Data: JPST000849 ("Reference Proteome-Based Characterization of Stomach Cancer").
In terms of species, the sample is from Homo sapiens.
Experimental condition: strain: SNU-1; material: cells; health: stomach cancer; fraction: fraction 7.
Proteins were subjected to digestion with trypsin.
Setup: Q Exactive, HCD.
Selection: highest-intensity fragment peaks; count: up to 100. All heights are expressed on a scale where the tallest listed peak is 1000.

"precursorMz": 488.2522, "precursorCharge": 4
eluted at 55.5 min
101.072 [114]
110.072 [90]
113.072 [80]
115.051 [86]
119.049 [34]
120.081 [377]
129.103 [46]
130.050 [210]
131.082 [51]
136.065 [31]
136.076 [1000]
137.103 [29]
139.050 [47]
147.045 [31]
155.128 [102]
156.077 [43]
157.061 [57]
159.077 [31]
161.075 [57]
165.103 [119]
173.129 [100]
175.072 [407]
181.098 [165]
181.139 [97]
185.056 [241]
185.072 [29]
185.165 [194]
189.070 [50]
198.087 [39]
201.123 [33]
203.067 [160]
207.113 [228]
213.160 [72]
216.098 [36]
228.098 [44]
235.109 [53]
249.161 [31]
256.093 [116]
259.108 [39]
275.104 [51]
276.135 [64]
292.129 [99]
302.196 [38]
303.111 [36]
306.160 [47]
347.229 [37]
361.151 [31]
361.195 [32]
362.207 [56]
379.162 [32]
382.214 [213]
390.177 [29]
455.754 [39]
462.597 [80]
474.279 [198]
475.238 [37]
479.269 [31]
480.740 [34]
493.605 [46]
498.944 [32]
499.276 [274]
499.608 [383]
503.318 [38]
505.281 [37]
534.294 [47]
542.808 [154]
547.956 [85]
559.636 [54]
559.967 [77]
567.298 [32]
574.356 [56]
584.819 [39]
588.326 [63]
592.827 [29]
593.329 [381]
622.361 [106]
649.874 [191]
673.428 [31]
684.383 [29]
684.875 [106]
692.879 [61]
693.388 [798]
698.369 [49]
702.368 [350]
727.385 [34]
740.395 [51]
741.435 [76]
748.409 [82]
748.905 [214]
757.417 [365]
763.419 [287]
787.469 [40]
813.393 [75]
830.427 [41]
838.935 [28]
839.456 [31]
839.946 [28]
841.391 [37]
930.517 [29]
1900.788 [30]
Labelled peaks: 181.139 [y1+], 622.361 [y6+], 474.279 [y8++], 542.808 [y9++], 362.207 [y9+++], 593.329 [y10++], 649.874 [y11++], 693.388 [y12++], 462.597 [y12+++], 757.417 [y13++], 505.281 [y13+++], 559.636 [y14+++], 203.067 [b2+], 930.517 [y8-NH3+], 534.294 [y9-NH3++], 584.819 [y10-NH3++], 684.383 [y12-H2O++], 684.875 [y12-NH3++], 748.409 [y13-H2O++], 748.905 [y13-NH3++], 185.056 [b2-H2O+], 256.093 [b3-H2O+], 175.072 [a2+], 131.082 [int SA-CO], 159.077 [int SA], 173.129 [int SI-CO], 198.087 [int QS-H2O], 201.123 [int SI], 207.113 [int AY-CO], 216.098 [int QS], 235.109 [int AY], 292.129 [int YQ], 361.151 [int YQS-H2O], 379.162 [int YQS], 101.072 [immonium Q], 110.072 [immonium H], 136.076 [immonium Y], 559.967 [y14+++ M+1]
Potential peptides:
- DSAYQSITHYR[Label:13C(6)]PVSASR[Label:13C(6)] - 99%
Precursor mass error: +0.2 ppm; Intensity explained: 55%; Order not shown by the fragments: D1-S2, Y10-R11, P12-S16